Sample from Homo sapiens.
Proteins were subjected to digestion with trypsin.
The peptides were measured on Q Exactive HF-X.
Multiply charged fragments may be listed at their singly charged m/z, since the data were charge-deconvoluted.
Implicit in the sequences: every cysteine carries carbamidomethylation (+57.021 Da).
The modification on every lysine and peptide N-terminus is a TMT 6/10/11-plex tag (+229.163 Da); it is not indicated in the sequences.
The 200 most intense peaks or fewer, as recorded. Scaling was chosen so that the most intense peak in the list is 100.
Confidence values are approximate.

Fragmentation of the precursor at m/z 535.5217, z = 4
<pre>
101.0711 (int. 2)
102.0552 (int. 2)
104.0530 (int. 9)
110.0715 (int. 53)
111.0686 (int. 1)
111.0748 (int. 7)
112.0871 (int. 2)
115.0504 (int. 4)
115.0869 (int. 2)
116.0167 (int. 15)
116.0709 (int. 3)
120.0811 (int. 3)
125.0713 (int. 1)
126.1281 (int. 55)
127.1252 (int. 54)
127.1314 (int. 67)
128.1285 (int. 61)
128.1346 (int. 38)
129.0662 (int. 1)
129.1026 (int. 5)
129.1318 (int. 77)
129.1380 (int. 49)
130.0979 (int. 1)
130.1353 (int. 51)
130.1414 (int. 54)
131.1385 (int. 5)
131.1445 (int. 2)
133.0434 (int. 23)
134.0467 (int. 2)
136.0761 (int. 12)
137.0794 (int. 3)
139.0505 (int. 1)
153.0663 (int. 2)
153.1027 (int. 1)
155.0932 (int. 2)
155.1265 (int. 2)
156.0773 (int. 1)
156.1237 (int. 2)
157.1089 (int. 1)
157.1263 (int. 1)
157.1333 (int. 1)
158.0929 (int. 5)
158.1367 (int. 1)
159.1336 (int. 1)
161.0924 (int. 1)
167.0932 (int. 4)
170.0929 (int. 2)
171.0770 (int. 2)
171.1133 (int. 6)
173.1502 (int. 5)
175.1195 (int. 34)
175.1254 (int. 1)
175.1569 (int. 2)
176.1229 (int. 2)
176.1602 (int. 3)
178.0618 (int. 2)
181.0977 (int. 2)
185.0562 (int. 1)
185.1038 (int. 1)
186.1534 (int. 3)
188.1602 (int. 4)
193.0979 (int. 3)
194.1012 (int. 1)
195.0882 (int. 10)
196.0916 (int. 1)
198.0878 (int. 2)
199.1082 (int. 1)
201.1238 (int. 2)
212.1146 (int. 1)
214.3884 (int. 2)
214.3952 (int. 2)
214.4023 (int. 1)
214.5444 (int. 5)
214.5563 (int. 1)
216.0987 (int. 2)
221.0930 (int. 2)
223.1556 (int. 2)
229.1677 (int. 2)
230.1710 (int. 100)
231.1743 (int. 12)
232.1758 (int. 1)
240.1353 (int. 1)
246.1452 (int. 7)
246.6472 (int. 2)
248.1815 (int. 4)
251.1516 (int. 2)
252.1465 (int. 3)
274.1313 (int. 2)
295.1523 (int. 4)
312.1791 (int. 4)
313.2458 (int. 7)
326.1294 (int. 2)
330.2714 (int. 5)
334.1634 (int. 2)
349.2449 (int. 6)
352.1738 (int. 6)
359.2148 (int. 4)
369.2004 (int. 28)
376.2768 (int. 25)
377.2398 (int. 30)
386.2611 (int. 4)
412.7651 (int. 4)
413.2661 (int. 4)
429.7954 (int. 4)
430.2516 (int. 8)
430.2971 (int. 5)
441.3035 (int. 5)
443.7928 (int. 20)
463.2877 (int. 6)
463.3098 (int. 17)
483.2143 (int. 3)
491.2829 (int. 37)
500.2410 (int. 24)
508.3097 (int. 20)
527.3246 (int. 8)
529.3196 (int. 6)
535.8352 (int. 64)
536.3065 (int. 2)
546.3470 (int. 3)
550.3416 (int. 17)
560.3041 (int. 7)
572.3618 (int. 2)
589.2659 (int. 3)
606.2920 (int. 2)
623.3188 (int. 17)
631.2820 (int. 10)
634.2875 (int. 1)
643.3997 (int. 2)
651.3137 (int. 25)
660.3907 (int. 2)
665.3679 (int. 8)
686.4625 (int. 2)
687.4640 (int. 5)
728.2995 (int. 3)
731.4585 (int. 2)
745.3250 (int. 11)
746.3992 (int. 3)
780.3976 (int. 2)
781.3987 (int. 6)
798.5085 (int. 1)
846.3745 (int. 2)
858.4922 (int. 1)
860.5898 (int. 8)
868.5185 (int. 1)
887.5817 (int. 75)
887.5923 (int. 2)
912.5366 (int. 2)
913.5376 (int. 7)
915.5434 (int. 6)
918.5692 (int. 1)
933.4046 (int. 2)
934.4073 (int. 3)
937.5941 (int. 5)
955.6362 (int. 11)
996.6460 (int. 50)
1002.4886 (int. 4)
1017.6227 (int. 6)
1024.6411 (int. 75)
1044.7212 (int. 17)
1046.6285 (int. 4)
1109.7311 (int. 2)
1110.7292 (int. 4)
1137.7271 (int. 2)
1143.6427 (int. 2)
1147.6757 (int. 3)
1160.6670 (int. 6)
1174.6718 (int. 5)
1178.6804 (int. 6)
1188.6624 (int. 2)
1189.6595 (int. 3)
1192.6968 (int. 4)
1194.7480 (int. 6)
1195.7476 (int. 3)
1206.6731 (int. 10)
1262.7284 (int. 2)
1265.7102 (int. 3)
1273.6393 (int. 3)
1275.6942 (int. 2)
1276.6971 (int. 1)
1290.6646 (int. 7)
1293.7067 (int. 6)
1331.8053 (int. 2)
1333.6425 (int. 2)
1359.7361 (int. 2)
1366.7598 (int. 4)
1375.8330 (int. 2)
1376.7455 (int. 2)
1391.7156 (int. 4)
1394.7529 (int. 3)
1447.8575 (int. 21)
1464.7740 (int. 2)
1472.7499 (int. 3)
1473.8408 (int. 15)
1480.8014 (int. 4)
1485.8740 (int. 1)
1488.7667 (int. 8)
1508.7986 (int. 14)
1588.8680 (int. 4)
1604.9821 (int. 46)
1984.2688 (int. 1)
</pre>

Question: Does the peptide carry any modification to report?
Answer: Nope.

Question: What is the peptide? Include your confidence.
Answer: FNCPTKSTNMMGHR (firm)

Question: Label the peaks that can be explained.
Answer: 230.1710 is intact tag | 129.1318 is reporter | 127.1314 is reporter | 128.1285 is reporter | 126.1281 is reporter | 127.1252 is reporter | 130.1414 is reporter | 110.0715 is Imm-H | 130.1353 is reporter | 129.1380 is reporter | 128.1346 is reporter | 491.2829 is b2 | 175.1195 is y1 | 377.2398 is b1 | 369.2004 is y3 | 651.3137 is b3 | 500.2410 is y4 | 133.0434 is Imm-C(cam) | 623.3188 is a3 | 1508.7986 is b9 | 231.1743 is intact tag iso1 | 745.3250 is y6 | 631.2820 is y5 | 1206.6731 is b6 | 104.0530 is Imm-M | 1488.7667 is y11 | 1290.6646 is y9 | 111.0748 is Imm-H iso1 | 1178.6804 is a6 | 463.2877 is a2 | 349.2449 is a1 | 352.1738 is y3-NH3 | 1293.7067 is b7 | 158.0929 is y1-NH3 | 131.1385 is reporter | 1480.8014 is a9 | 295.1523 is y2-NH3 | 312.1791 is y2 | 1366.7598 is a8 | 1391.7156 is y10 | 483.2143 is y4-NH3 | 1265.7102 is a7 | 728.2995 is y6-NH3 | 1394.7529 is b8 | 1273.6393 is y9-NH3 | 546.3470 is internal-TKS | 120.0811 is Imm-F | 131.1445 is reporter | 846.3745 is y7 | 112.0871 is Imm-R-NH3 | 643.3997 is internal-PTKS | 176.1229 is y1 iso1 | 326.1294 is internal-MGH | 1188.6624 is b6-H2O | 660.3907 is internal-KSTN | 933.4046 is y8 | 1376.7455 is b8-H2O | 134.0467 is Imm-C(cam) iso1 | 1275.6942 is b7-H2O | 232.1758 is intact tag iso2 | 634.2875 is b3-NH3 | 157.1089 is y1-H2O | 1276.6971 is b7-H2O iso1 | 858.4922 is internal-PTKSTN | 185.1038 is y3^2

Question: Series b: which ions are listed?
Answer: b1, b2, b3, b6, b7, b8 and b9.

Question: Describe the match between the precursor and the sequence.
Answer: The theoretical m/z is 535.5220, which gives an error of -0.6 ppm.

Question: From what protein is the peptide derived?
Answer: Translocation protein SEC62 (SEC62, Q99442), residues 30 to 43.

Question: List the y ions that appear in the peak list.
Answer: y1, y2, y3, y4, y5, y6, y7, y8, y9, y10 and y11.